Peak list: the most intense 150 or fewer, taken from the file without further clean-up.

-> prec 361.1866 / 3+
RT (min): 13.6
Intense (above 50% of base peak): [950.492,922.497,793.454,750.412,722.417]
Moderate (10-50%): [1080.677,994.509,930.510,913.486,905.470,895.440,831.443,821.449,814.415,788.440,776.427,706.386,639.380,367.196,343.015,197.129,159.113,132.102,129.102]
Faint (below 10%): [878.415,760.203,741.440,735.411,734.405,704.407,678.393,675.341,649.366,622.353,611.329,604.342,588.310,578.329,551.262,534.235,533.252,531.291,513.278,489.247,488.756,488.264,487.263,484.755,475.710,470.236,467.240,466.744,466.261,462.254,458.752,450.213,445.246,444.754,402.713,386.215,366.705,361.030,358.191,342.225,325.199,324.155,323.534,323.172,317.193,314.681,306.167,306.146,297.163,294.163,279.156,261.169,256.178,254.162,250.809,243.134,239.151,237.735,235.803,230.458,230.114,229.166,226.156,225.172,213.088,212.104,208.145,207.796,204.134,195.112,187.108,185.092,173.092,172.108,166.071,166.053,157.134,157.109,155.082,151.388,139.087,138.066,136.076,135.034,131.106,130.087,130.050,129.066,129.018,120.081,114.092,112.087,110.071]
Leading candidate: SVRSTTRQM(+15.99), highly likely
Modifications: oxidation on M9
Monoisotopic mass: 1080.5346 Da
Precursor mass error: +3.1 ppm
Bond coverage: 7 of 8
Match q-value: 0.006
Protein: Microtubule organization protein AKNA (AKNA, Q7Z591)
Observed mass: 1080.538 Da
Order taken from the database: S4-T5
Assignments:
ion	m/z
imm(R-NH3)	112.087
a2	159.113
y1	166.053
b3^2+	172.108
b2	187.108
y2-CH4SO	230.114
b3-H2O	325.199
y3-CH4SO	386.215
y3	450.213
b8^2+	458.752
y4-CH4SO	487.263
y4-CH4SO M+1	488.264
y8-H2O^2+	488.756
y8-NH3^2+	489.247
b5-H2O	513.278
b5	531.291
y4-H2O	533.252
y4-NH3	534.235
y4	551.262
y5-CH4SO	588.310
y6-CH4SO	675.341
b7	788.440
y7-CH4SO	831.443
y7-NH3	878.415
y7	895.440
y8-CH4SO	930.510
y8	994.509

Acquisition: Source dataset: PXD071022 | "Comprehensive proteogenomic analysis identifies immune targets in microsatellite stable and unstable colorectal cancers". Source species: Homo sapiens. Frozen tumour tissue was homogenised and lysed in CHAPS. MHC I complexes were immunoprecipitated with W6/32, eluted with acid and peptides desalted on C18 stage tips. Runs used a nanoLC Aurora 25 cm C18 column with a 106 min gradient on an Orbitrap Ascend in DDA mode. Conditions of this sample: material: primary tumor tissue (colon); clinical group: colorectal adenocarcinoma; extract: HLA class I peptides (W6/32 immunoprecipitation). The peptides went into the measurement without being digested by a protease. Data were collected on Orbitrap Ascend.